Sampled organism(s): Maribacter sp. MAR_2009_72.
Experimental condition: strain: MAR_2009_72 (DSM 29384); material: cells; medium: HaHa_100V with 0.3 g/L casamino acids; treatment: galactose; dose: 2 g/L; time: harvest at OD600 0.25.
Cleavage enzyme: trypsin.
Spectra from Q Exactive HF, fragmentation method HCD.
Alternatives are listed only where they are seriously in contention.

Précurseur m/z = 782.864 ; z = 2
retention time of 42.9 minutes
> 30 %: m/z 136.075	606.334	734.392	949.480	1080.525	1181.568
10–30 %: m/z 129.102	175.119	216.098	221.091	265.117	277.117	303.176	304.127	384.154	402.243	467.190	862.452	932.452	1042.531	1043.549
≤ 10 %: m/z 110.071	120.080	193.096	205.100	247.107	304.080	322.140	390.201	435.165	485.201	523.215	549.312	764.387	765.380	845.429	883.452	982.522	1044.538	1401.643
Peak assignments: 175.119 -> y1 | 303.176 -> y2 | 402.243 -> y3 | 549.312 -> y4 | 606.334 -> y5 | 734.392 -> y6 | 862.452 -> y7 | 949.480 -> y8 | 1080.525 -> y9 | 1181.568 -> y10 | 1401.643 -> y12 | 221.091 -> b2 | 384.154 -> b3 | 485.201 -> b4 | 845.429 -> y7-NH3 | 932.452 -> y8-NH3 | 467.190 -> b4-H2O | 193.096 -> a2 | 216.098 -> internal SQ | 247.107 -> internal YT-H2O | 265.117 -> internal YT | 304.127 -> internal GYT-H2O | 322.140 -> internal GYT | 120.080 -> immonium F | 136.075 -> immonium Y
Peptide call: YGYTMSQQGFVQR
How sure: 0.99
Close rivals: none
Modifications: none; Elemental formula: C69H101N19O21S; Explained intensity: 81%; Bonds covered: 12 of 12; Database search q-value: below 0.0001